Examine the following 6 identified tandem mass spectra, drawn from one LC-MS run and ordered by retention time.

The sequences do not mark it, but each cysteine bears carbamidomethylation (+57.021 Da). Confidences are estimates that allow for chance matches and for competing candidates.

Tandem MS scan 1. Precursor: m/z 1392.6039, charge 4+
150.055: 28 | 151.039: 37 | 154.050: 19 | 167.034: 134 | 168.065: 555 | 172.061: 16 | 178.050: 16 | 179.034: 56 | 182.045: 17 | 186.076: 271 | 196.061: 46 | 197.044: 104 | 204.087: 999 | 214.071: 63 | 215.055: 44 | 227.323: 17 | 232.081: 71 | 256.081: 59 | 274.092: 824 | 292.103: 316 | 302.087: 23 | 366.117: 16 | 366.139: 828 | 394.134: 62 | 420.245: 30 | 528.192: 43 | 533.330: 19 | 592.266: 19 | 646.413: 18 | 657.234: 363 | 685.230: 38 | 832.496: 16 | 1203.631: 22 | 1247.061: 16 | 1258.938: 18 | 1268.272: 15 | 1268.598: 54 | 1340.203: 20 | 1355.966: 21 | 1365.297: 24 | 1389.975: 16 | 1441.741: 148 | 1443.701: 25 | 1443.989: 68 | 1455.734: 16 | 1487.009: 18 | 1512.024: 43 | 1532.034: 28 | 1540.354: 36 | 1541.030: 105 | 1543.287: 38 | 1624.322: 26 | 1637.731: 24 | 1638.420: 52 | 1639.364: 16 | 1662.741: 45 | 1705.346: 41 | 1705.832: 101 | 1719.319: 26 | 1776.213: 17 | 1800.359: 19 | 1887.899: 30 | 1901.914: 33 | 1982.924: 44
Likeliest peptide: MVSHHNLTTGATLINEQWLLTTAK with an N-glycan of about 2887 Da, composition not settled, taking the precursor as the M+1 isotope peak
Certainty: 0.90
Ion assignments:
150.055: 28 = ? | 151.039: 37 = ? | 154.050: 19 = ? | 167.034: 134 = ? | 168.065: 555 = ox HexNAc-2H2O | 172.061: 16 = ? | 178.050: 16 = ? | 179.034: 56 = ? | 182.045: 17 = ? | 186.076: 271 = ox HexNAc-H2O | 196.061: 46 = ? | 197.044: 104 = ? | 204.087: 999 = ox HexNAc | 214.071: 63 = ? | 215.055: 44 = ? | 227.323: 17 = ? | 232.081: 71 = ? | 256.081: 59 = ? | 274.092: 824 = ox NeuAc-H2O | 292.103: 316 = ox NeuAc | 302.087: 23 = ? | 366.117: 16 = ? | 366.139: 828 = ox HexHexNAc | 394.134: 62 = ? | 420.245: 30 = y_4 | 528.192: 43 = ox Hex2HexNAc | 533.330: 19 = y_5 | 592.266: 19 = b_5 | 646.413: 18 = y_6 | 657.234: 363 = ox HexHexNAcNeuAc | 685.230: 38 = ? | 832.496: 16 = y_7 | 1203.631: 22 = y_10 | 1247.061: 16 = ? | 1258.938: 18 = ? | 1268.272: 15 = ? | 1268.598: 54 = ? | 1340.203: 20 = Y0^2+ | 1355.966: 21 = ? | 1365.297: 24 = ? | 1389.975: 16 = ? | 1441.741: 148 = Y1^2+ | 1443.701: 25 = ? | 1443.989: 68 = ? | 1455.734: 16 = ? | 1487.009: 18 = ? | 1512.024: 43 = ? | 1532.034: 28 = ? | 1540.354: 36 = ? | 1541.030: 105 = ? | 1543.287: 38 = Y2^2+ | 1624.322: 26 = ? | 1637.731: 24 = ? | 1638.420: 52 = ? | 1639.364: 16 = ? | 1662.741: 45 = ? | 1705.346: 41 = Y4^2+ | 1705.832: 101 = ? | 1719.319: 26 = ? | 1776.213: 17 = ? | 1800.359: 19 = ? | 1887.899: 30 = ? | 1901.914: 33 = ? | 1982.924: 44 = ?

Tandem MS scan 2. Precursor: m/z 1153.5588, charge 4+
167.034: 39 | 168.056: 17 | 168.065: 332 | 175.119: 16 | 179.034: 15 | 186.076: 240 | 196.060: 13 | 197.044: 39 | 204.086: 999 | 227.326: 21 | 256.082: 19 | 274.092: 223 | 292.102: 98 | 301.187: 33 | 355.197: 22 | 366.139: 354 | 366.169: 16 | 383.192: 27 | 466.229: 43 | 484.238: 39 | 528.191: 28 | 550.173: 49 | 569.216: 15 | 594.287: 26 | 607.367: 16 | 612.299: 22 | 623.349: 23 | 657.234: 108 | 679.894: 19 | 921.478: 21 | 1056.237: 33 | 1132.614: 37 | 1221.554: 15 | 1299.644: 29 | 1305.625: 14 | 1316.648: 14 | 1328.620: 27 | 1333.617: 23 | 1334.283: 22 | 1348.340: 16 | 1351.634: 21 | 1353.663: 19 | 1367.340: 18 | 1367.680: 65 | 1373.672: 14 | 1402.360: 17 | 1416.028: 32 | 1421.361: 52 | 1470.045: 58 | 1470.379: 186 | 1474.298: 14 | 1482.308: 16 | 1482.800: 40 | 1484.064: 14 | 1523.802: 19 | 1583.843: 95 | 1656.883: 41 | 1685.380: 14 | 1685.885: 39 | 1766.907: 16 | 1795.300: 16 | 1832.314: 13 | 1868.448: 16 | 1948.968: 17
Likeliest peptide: LSLHRPALEDLLLGSEANLTCTLTGLR carrying about 1648 Da of N-glycan of unsettled composition
Certainty: 0.90
Ion assignments:
167.034: 39 = ? | 168.056: 17 = ? | 168.065: 332 = ox HexNAc-2H2O | 175.119: 16 = y_1 | 179.034: 15 = ? | 186.076: 240 = ox HexNAc-H2O | 196.060: 13 = ? | 197.044: 39 = ? | 204.086: 999 = ox HexNAc | 227.326: 21 = ? | 256.082: 19 = ? | 274.092: 223 = ? | 292.102: 98 = ? | 301.187: 33 = ? | 355.197: 22 = ? | 366.139: 354 = ox HexHexNAc | 366.169: 16 = ? | 383.192: 27 = ? | 466.229: 43 = ? | 484.238: 39 = ? | 528.191: 28 = ox Hex2HexNAc | 550.173: 49 = ? | 569.216: 15 = ? | 594.287: 26 = ? | 607.367: 16 = b_5 | 612.299: 22 = ? | 623.349: 23 = b_11^2+ | 657.234: 108 = ? | 679.894: 19 = b_12^2+ | 921.478: 21 = y_8 | 1056.237: 33 = Y1^3+ | 1132.614: 37 = b_10 | 1221.554: 15 = ? | 1299.644: 29 = ? | 1305.625: 14 = ? | 1316.648: 14 = ? | 1328.620: 27 = ? | 1333.617: 23 = ? | 1334.283: 22 = ? | 1348.340: 16 = ? | 1351.634: 21 = ? | 1353.663: 19 = ? | 1367.340: 18 = ? | 1367.680: 65 = ? | 1373.672: 14 = ? | 1402.360: 17 = ? | 1416.028: 32 = ? | 1421.361: 52 = ? | 1470.045: 58 = ? | 1470.379: 186 = ? | 1474.298: 14 = ? | 1482.308: 16 = Y0^2+ | 1482.800: 40 = Y0^2+ isotope | 1484.064: 14 = ? | 1523.802: 19 = ? | 1583.843: 95 = Y1^2+ | 1656.883: 41 = Y1+Fuc^2+ | 1685.380: 14 = Y2^2+ | 1685.885: 39 = Y2^2+ isotope | 1766.907: 16 = ? | 1795.300: 16 = ? | 1832.314: 13 = ? | 1868.448: 16 = ? | 1948.968: 17 = ?

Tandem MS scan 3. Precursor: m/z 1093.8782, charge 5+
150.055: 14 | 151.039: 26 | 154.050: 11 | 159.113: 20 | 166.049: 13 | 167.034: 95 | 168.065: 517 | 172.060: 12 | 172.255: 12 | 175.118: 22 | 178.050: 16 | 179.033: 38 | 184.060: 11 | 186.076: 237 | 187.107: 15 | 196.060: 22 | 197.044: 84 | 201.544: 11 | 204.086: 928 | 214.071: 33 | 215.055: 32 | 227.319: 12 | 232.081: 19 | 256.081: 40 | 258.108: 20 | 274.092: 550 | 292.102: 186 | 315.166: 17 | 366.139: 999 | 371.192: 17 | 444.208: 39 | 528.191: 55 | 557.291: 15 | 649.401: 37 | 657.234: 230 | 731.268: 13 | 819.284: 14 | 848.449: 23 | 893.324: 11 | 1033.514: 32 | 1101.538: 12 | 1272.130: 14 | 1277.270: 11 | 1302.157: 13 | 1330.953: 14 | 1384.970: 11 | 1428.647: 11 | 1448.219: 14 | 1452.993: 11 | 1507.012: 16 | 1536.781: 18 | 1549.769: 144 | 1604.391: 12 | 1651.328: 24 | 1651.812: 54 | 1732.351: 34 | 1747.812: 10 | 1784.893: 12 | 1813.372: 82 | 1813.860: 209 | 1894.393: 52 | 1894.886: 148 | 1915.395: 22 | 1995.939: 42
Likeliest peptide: SVQEIQATFFYFTPN[Glycan:HexNAc5Hex6NeuAc2]KTEDTIFLR
Certainty: 0.90
Ion assignments:
150.055: 14 = ? | 151.039: 26 = ? | 154.050: 11 = ? | 159.113: 20 = a_2 | 166.049: 13 = ? | 167.034: 95 = ? | 168.065: 517 = ox HexNAc-2H2O | 172.060: 12 = ? | 172.255: 12 = ? | 175.118: 22 = y_1 | 178.050: 16 = ? | 179.033: 38 = ? | 184.060: 11 = ? | 186.076: 237 = ox HexNAc-H2O | 187.107: 15 = b_2 | 196.060: 22 = ? | 197.044: 84 = ? | 201.544: 11 = ? | 204.086: 928 = ox HexNAc | 214.071: 33 = ? | 215.055: 32 = ? | 227.319: 12 = ? | 232.081: 19 = ? | 256.081: 40 = ? | 258.108: 20 = QE internal | 274.092: 550 = ox NeuAc-H2O | 292.102: 186 = ox NeuAc | 315.166: 17 = b_3 | 366.139: 999 = ox HexHexNAc | 371.192: 17 = QEI internal | 444.208: 39 = b_4 | 528.191: 55 = ox Hex2HexNAc | 557.291: 15 = b_5 | 649.401: 37 = y_5 | 657.234: 230 = ox HexHexNAcNeuAc | 731.268: 13 = ? | 819.284: 14 = ? | 848.449: 23 = ? | 893.324: 11 = ? | 1033.514: 32 = Y1^3+ | 1101.538: 12 = ? | 1272.130: 14 = ? | 1277.270: 11 = ? | 1302.157: 13 = ? | 1330.953: 14 = ? | 1384.970: 11 = ? | 1428.647: 11 = ? | 1448.219: 14 = Y0^2+ | 1452.993: 11 = ? | 1507.012: 16 = ? | 1536.781: 18 = ? | 1549.769: 144 = Y1^2+ | 1604.391: 12 = ? | 1651.328: 24 = ? | 1651.812: 54 = ? | 1732.351: 34 = ? | 1747.812: 10 = ? | 1784.893: 12 = ? | 1813.372: 82 = Y4^2+ | 1813.860: 209 = Y4^2+ isotope | 1894.393: 52 = Y5^2+ | 1894.886: 148 = Y5^2+ isotope | 1915.395: 22 = ? | 1995.939: 42 = ?

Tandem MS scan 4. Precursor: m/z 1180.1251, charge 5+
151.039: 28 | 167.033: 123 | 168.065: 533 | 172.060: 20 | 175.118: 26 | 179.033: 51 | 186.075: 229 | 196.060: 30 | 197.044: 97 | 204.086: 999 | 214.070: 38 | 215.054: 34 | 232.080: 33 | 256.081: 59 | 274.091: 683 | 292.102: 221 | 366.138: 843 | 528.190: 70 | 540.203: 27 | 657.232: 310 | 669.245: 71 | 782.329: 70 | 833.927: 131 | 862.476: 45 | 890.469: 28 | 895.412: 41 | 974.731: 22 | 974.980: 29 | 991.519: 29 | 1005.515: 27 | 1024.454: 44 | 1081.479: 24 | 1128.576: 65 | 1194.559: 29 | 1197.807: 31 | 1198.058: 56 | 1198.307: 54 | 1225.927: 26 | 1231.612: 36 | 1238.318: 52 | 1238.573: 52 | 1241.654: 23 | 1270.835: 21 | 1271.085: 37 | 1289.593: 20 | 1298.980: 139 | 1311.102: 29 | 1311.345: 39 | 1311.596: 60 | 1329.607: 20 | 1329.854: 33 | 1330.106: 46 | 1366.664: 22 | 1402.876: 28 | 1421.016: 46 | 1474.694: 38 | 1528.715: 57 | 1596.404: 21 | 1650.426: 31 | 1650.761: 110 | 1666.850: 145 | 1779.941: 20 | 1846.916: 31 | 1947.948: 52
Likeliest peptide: ADTHDEILEGLNFN[Glycan:HexNAc4Hex5NeuAc2]LTEIPEAQIHEGFQELLR
Certainty: 0.90
Ion assignments:
151.039: 28 = ? | 167.033: 123 = ? | 168.065: 533 = ox HexNAc-2H2O | 172.060: 20 = ? | 175.118: 26 = y_1 | 179.033: 51 = ? | 186.075: 229 = ox HexNAc-H2O | 196.060: 30 = ? | 197.044: 97 = ? | 204.086: 999 = ox HexNAc | 214.070: 38 = ? | 215.054: 34 = ? | 232.080: 33 = ? | 256.081: 59 = ? | 274.091: 683 = ox NeuAc-H2O | 292.102: 221 = ox NeuAc | 366.138: 843 = ox HexHexNAc | 528.190: 70 = ox Hex2HexNAc | 540.203: 27 = b_5 | 657.232: 310 = ox HexHexNAcNeuAc | 669.245: 71 = b_6 | 782.329: 70 = b_7 | 833.927: 131 = y_14^2+ | 862.476: 45 = y_7 | 890.469: 28 = y_15^2+ | 895.412: 41 = b_8 | 974.731: 22 = ? | 974.980: 29 = ? | 991.519: 29 = y_8 | 1005.515: 27 = y_17^2+ | 1024.454: 44 = b_9 | 1081.479: 24 = b_10 | 1128.576: 65 = y_9 | 1194.559: 29 = b_11 | 1197.807: 31 = ? | 1198.058: 56 = ? | 1198.307: 54 = ? | 1225.927: 26 = ? | 1231.612: 36 = ? | 1238.318: 52 = ? | 1238.573: 52 = ? | 1241.654: 23 = y_10 | 1270.835: 21 = ? | 1271.085: 37 = ? | 1289.593: 20 = ? | 1298.980: 139 = ? | 1311.102: 29 = ? | 1311.345: 39 = ? | 1311.596: 60 = ? | 1329.607: 20 = ? | 1329.854: 33 = ? | 1330.106: 46 = ? | 1366.664: 22 = Y2^3+ | 1402.876: 28 = ? | 1421.016: 46 = ? | 1474.694: 38 = Y4^3+ | 1528.715: 57 = Y5^3+ | 1596.404: 21 = ? | 1650.426: 31 = ? | 1650.761: 110 = ? | 1666.850: 145 = y_14 | 1779.941: 20 = y_15 | 1846.916: 31 = ? | 1947.948: 52 = Y1^2+

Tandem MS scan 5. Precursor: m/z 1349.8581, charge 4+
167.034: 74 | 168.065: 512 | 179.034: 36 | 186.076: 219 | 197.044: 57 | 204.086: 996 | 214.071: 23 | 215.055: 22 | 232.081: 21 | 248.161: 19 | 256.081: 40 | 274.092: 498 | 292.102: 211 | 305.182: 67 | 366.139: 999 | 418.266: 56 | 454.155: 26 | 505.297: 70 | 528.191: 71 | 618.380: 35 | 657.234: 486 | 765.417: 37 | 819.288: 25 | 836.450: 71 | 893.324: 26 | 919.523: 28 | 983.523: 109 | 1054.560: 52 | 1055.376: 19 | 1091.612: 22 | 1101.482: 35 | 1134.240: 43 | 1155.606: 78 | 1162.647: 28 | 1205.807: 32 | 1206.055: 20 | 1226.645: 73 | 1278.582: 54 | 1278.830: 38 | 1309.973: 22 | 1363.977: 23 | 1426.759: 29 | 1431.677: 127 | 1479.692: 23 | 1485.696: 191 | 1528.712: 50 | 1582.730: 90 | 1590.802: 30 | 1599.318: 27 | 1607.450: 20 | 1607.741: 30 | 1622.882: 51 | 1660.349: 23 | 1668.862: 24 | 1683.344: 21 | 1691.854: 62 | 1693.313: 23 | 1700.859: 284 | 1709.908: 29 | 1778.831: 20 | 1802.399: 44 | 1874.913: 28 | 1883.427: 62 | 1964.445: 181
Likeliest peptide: QLAHQSN[Glycan:HexNAc7Hex3NeuAc1]STNIFFSPVSIATAFAM[Oxidation]LSLGTK
Certainty: 0.90
Ion assignments:
167.034: 74 = ? | 168.065: 512 = ox HexNAc-2H2O | 179.034: 36 = ? | 186.076: 219 = ox HexNAc-H2O | 197.044: 57 = ? | 204.086: 996 = ox HexNAc | 214.071: 23 = ? | 215.055: 22 = ? | 232.081: 21 = ? | 248.161: 19 = y_2 | 256.081: 40 = ? | 274.092: 498 = ox NeuAc-H2O | 292.102: 211 = ox NeuAc | 305.182: 67 = y_3 | 366.139: 999 = ox HexHexNAc | 418.266: 56 = y_4 | 454.155: 26 = ? | 505.297: 70 = y_5 | 528.191: 71 = ox Hex2HexNAc | 618.380: 35 = y_6 | 657.234: 486 = ox HexHexNAcNeuAc | 765.417: 37 = y_7 | 819.288: 25 = ? | 836.450: 71 = y_8 | 893.324: 26 = ? | 919.523: 28 = y_9-CH4SO | 983.523: 109 = y_9 | 1054.560: 52 = y_10 | 1055.376: 19 = ? | 1091.612: 22 = y_11-CH4SO | 1101.482: 35 = ? | 1134.240: 43 = Y1^3+ | 1155.606: 78 = y_11 | 1162.647: 28 = y_12-CH4SO | 1205.807: 32 = ? | 1206.055: 20 = ? | 1226.645: 73 = y_12 | 1278.582: 54 = ? | 1278.830: 38 = ? | 1309.973: 22 = Y4^3+ | 1363.977: 23 = Y5^3+ | 1426.759: 29 = y_14 | 1431.677: 127 = ? | 1479.692: 23 = ? | 1485.696: 191 = ? | 1528.712: 50 = ? | 1582.730: 90 = ? | 1590.802: 30 = ? | 1599.318: 27 = Y0^2+ | 1607.450: 20 = ? | 1607.741: 30 = ? | 1622.882: 51 = y_16 | 1660.349: 23 = ? | 1668.862: 24 = ? | 1683.344: 21 = ? | 1691.854: 62 = ? | 1693.313: 23 = ? | 1700.859: 284 = Y1^2+ | 1709.908: 29 = y_17 | 1778.831: 20 = ? | 1802.399: 44 = Y2^2+ | 1874.913: 28 = ? | 1883.427: 62 = Y3^2+ | 1964.445: 181 = Y4^2+

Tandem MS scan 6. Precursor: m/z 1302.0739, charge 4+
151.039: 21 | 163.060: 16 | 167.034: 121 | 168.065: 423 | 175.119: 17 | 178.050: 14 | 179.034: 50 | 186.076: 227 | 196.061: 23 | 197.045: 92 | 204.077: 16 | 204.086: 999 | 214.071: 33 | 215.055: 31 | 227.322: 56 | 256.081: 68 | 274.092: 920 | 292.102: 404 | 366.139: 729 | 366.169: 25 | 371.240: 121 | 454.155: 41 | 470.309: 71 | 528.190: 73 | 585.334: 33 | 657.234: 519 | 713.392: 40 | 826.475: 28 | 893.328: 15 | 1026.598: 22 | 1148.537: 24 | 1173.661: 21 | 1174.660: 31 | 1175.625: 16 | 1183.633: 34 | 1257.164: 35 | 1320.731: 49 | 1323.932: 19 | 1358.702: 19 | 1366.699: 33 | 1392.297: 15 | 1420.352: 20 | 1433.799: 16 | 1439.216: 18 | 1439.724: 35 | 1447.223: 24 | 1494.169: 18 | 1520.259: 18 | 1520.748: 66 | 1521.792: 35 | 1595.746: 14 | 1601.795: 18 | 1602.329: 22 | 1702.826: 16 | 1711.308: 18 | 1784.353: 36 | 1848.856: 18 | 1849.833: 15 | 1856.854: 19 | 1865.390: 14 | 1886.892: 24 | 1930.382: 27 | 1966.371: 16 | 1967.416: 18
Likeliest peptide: VSNQTLSLFFTVLQDVPVR, glycosylated (about 3042 Da of glycan, composition uncertain)
Certainty: 0.90
Ion assignments:
151.039: 21 = ? | 163.060: 16 = ? | 167.034: 121 = ? | 168.065: 423 = ox HexNAc-2H2O | 175.119: 17 = y_1 | 178.050: 14 = ? | 179.034: 50 = ? | 186.076: 227 = ox HexNAc-H2O | 196.061: 23 = ? | 197.045: 92 = ? | 204.077: 16 = ? | 204.086: 999 = ox HexNAc | 214.071: 33 = ? | 215.055: 31 = ? | 227.322: 56 = ? | 256.081: 68 = ? | 274.092: 920 = ? | 292.102: 404 = ? | 366.139: 729 = ox HexHexNAc | 366.169: 25 = ? | 371.240: 121 = y_3 | 454.155: 41 = ? | 470.309: 71 = y_4 | 528.190: 73 = ox Hex2HexNAc | 585.334: 33 = y_5 | 657.234: 519 = ? | 713.392: 40 = y_6 | 826.475: 28 = y_7 | 893.328: 15 = ? | 1026.598: 22 = y_9 | 1148.537: 24 = ? | 1173.661: 21 = y_10 | 1174.660: 31 = ? | 1175.625: 16 = ? | 1183.633: 34 = Y1^2+ | 1257.164: 35 = ? | 1320.731: 49 = y_11 | 1323.932: 19 = ? | 1358.702: 19 = ? | 1366.699: 33 = ? | 1392.297: 15 = ? | 1420.352: 20 = ? | 1433.799: 16 = ? | 1439.216: 18 = ? | 1439.724: 35 = ? | 1447.223: 24 = Y4^2+ | 1494.169: 18 = ? | 1520.259: 18 = ? | 1520.748: 66 = ? | 1521.792: 35 = ? | 1595.746: 14 = ? | 1601.795: 18 = ? | 1602.329: 22 = ? | 1702.826: 16 = ? | 1711.308: 18 = ? | 1784.353: 36 = ? | 1848.856: 18 = ? | 1849.833: 15 = ? | 1856.854: 19 = ? | 1865.390: 14 = ? | 1886.892: 24 = ? | 1930.382: 27 = ? | 1966.371: 16 = ? | 1967.416: 18 = ?

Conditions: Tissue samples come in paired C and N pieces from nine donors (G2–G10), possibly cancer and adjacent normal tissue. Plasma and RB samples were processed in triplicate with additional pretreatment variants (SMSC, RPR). Recorded for this sample: material: plasma. Proteins were digested with trypsin. Fragmentation was carried out by HCD.